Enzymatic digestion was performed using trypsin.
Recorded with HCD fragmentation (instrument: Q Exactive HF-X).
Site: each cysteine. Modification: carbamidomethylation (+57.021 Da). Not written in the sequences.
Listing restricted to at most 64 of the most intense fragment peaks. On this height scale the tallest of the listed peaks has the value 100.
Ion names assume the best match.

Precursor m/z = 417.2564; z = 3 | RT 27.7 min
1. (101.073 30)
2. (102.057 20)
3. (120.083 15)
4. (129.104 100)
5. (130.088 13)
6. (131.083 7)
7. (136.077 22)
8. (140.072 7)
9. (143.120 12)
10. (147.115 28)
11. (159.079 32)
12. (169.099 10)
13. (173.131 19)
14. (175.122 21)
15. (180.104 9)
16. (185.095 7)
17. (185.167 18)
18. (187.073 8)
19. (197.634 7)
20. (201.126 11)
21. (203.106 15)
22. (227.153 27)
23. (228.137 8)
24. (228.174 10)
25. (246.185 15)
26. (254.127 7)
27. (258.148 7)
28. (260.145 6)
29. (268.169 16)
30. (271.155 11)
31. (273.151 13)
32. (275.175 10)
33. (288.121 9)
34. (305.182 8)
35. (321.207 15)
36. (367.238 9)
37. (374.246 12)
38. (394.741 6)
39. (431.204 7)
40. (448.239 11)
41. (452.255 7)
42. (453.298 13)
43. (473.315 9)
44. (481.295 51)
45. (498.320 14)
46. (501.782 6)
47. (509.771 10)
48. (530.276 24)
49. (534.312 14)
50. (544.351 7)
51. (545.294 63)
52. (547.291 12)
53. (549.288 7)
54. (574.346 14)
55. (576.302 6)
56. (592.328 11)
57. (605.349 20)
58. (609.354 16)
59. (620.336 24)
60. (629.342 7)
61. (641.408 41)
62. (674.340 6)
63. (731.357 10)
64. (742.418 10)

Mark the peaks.
101.073 -> Imm-Q | 129.104 -> y1-18 | 130.088 -> y1-17 | 147.115 -> y1 | 254.127 -> b2-17 | 258.148 -> y2-17 | 268.169 -> internal-PAV | 271.155 -> b2 | 275.175 -> y2 | 305.182 -> b5^2+ | 321.207 -> y6^2+ | 367.238 -> internal-PAVV | 374.246 -> y3 | 453.298 -> a4 | 473.315 -> y4 | 481.295 -> b4 | 544.351 -> y5 | 592.328 -> b5-17 | 609.354 -> b5 | 641.408 -> y6

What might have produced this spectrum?
NRPIQPAVVQK [confident, 99%]